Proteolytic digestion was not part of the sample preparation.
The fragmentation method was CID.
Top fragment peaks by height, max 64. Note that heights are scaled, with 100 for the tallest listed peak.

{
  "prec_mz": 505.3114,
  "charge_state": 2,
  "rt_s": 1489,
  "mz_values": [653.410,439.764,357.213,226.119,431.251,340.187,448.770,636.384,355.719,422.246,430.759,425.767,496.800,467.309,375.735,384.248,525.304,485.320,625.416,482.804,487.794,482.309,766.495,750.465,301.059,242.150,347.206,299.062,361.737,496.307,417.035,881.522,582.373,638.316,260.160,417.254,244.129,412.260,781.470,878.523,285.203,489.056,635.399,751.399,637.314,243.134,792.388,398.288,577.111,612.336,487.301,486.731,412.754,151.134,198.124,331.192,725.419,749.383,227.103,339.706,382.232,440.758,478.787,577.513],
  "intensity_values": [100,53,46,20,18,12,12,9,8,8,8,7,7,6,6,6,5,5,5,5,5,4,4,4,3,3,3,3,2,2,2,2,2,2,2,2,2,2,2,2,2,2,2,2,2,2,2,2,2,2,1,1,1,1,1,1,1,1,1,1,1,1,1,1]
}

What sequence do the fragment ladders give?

For precursor m/z 505.3114 and charge 2+: neutral mass 1008.608 Da.

y ions: C-terminus first, starting mass water plus a proton (19.018):
y2 260.160: +241.142 = perhaps L/I + Q (order unknown)
y3 357.213: +97.053 = P
y5 525.304: +168.091 = perhaps A + P (order unknown)
y6 612.336: +87.032 = S
y7 725.419: +113.083 = L/I
y8 881.522: +156.103 = R
End of the y ladder to MH+: 128.09 = K

b-ion ladder, read starting at the N-terminus, from a single proton (1.007):
b2 285.203: +284.196 = perhaps K + R (order unknown)
b3 398.288: +113.085 = L/I
b4 485.320: +87.032 = S
b5 582.373: +97.053 = P
b6 653.410: +71.037 = A
b7 750.465: +97.055 = P
b8 878.523: +128.058 = Q
From the last b ion to the whole peptide (MH+, less water): 113.08 = L/I

The assignment is KRLSPAPQL, and calculation gives its mass as 1008.608 Da. Note that the steps do not separate L from I.

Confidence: 0.99
Fragment assignments: b6+ = 653.41, b8++ = 439.76, y3+ = 357.21, int PQ = 226.12, b8-NH3++ = 431.25, y3-NH3+ = 340.19, b6-NH3+ = 636.38, b8-H2O++ = 430.76, p-NH3++ = 496.80, b4-H2O+ = 467.31, b7++ = 375.74, y5+ = 525.30, b4+ = 485.32, a6+ = 625.42, b7+ = 750.47, y2-H2O+ = 242.15, p-H2O++ = 496.31, y8+ = 881.52, b5+ = 582.37, y2+ = 260.16, b8+ = 878.52, b2+ = 285.20, b6-H2O+ = 635.40, y2-NH3+ = 243.13, b3+ = 398.29, y6+ = 612.34, int PQ-CO = 198.12, y7+ = 725.42